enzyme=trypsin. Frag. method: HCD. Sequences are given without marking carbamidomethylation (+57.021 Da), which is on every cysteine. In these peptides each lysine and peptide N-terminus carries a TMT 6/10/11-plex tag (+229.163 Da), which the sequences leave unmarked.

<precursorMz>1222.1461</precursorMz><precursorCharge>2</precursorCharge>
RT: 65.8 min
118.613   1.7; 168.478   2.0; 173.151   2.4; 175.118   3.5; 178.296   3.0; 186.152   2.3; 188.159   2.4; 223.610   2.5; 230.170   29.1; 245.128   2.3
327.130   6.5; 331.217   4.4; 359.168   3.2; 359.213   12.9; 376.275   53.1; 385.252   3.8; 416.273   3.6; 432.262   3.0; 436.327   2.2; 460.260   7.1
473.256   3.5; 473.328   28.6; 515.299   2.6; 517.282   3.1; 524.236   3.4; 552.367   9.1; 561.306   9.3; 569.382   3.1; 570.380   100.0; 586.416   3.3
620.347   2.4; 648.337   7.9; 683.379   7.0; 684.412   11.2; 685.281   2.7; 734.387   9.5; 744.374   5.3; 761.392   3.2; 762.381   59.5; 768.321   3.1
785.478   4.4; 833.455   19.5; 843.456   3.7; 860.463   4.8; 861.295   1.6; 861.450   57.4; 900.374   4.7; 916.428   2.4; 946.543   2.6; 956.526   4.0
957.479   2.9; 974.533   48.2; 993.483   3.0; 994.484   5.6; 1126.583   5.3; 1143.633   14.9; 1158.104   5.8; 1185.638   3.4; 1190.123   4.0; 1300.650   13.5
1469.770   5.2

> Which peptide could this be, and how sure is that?
1. ETTSNVLPNDPFNTNPPK (99%)

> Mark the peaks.
376.275 y1; 473.328 y2; 570.380 y3; 785.478 y5; 1143.633 y8; 359.213 b1; 460.260 b2; 561.306 b3; 648.337 b4; 762.381 b5; 861.450 b6; 974.533 b7; 1185.638 b9; 1300.650 b10; 552.367 y3-18; 744.374 b5-18; 956.526 b7-18; 331.217 a1; 432.262 a2; 620.347 a4; 734.387 a5; 833.455 a6; 946.543 a7; 245.128 PF internal; 327.130 PND internal; 359.168 PFN internal; 230.170 whole tag

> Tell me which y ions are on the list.
y1, y2, y3, y5 and y8.

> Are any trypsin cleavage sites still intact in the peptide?
None present.

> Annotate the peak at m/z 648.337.
The peak at m/z 648.337 is the ion b4, which here means the first 4 residues (ETTS), charge 1+.